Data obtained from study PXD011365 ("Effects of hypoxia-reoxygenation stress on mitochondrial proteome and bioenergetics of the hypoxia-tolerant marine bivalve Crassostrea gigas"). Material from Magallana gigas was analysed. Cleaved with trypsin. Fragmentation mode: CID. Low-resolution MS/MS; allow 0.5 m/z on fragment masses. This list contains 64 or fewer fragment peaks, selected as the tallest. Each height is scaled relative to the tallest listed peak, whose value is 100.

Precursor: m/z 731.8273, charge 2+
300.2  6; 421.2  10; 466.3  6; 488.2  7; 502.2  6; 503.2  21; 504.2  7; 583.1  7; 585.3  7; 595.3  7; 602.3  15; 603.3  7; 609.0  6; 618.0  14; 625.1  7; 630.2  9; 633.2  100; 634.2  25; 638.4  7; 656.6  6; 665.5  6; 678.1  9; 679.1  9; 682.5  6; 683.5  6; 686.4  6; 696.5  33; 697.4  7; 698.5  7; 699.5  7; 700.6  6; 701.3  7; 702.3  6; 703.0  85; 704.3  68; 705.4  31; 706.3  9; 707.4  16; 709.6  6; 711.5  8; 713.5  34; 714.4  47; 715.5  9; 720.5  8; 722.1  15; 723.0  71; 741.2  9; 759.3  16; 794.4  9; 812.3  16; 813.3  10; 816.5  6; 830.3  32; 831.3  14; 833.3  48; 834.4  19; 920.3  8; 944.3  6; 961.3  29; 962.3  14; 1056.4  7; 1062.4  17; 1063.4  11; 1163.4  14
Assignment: LGETTQEAPDMDR (prob. 99%)
Theoretical neutral mass: 1461.6406 Da; Mass error: -0.4 ppm; Backbone bonds with an ion: 7 of 12; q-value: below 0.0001; Stretches of unproven order: L1-E3, P9-D10, M11-R13
Peak assignments: y(5) = 633.2 | precursor-H2O++ = 723.0 | y(6) = 704.3 | y(7) = 833.3 | b(8) = 830.3 | y(6) iso1 = 705.4 | y(8) = 961.3 | y(5) iso1 = 634.2 | y(7) iso1 = 834.4 | y(9) = 1062.4 | b(7) = 759.3 | b(8)-H2O = 812.3 | y(10) = 1163.4 | y(8) iso1 = 962.3 | b(8) iso1 = 831.3 | y(9) iso1 = 1063.4 | y(3) = 421.2 | b(6) = 630.2 | b(7)-H2O = 741.2 | b(5) = 502.2 | y(8)-NH3 = 944.3